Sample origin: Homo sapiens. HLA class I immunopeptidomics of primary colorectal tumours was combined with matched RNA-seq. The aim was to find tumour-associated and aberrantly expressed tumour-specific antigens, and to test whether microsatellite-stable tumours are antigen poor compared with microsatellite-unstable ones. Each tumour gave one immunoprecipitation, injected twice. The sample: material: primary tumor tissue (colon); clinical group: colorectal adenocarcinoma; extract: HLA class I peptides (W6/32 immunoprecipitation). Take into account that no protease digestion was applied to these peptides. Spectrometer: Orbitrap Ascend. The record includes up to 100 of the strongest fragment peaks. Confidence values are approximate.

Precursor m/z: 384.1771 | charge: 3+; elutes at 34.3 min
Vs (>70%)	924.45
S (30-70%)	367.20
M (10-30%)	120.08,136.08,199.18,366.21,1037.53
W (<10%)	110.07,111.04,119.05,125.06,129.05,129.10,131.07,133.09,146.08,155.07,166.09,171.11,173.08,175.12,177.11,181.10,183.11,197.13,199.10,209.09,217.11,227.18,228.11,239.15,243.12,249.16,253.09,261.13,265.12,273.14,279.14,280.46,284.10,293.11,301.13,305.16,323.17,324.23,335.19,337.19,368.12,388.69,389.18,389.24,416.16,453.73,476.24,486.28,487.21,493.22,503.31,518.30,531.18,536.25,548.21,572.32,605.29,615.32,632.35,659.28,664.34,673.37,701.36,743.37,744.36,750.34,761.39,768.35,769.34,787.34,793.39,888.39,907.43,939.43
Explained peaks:
166.09 y1
301.13 b2
416.16 b3
531.18 b4
659.28 b5
787.34 b6
493.22 b8 2+
273.14 a2
110.07 H immonium
120.08 F immonium
136.08 Y immonium
Assignment: YHDDKQPTF, 0.99
Modifications: none; Formula: C52H71N13O17; Precursor mass error: +0.3 ppm; Explained intensity: 16%; Bond coverage: 6 of 8; Protein: Glucoside xylosyltransferase 2 (GXYLT2, A0PJZ3); Position in protein: 366-374; Taxon: Homo sapiens; Order taken from the database: Y1-H2, P7-T8